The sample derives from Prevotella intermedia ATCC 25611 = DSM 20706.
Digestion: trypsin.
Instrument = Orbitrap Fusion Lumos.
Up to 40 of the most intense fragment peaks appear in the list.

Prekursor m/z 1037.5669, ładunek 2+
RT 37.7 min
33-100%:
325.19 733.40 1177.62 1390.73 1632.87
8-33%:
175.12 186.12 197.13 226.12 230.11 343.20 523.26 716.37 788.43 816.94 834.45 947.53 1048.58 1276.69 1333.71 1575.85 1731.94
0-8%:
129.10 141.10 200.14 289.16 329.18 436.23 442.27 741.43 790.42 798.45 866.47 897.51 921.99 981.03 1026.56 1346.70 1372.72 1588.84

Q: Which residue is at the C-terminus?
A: Arginine, written R.

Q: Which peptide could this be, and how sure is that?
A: ITQVGK(cam)GGVETLTPISFNR (probable, 90%)

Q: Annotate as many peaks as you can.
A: 175.12: y1+, 197.13: b2-H2O+, 230.11: internal-TQ, 289.16: y2+, 325.19: b3-H2O+, 329.18: internal-TQV, 343.20: b3+, 436.23: y3+, 442.27: b4+, 523.26: y4+, 716.37: y6-NH3+, 733.40: y6+, 741.43: b7+, 788.43: y14++, 798.45: b8+, 816.94: y15++, 834.45: y7+, 866.47: y16++, 897.51: b9+, 921.99: y17-NH3++, 947.53: y8+, 981.03: y18++, 1026.56: b10+, 1048.58: y9+, 1177.62: y10+, 1276.69: y11+, 1333.71: y12+, 1372.72: y13-H2O+, 1390.73: y13+, 1575.85: y14+, 1632.87: y15+, 1731.94: y16+

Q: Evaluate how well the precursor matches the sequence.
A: With a calculated m/z of 1037.5682, the error comes to -1.3 ppm.

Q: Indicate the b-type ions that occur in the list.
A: b3, b4, b7, b8, b9 and b10.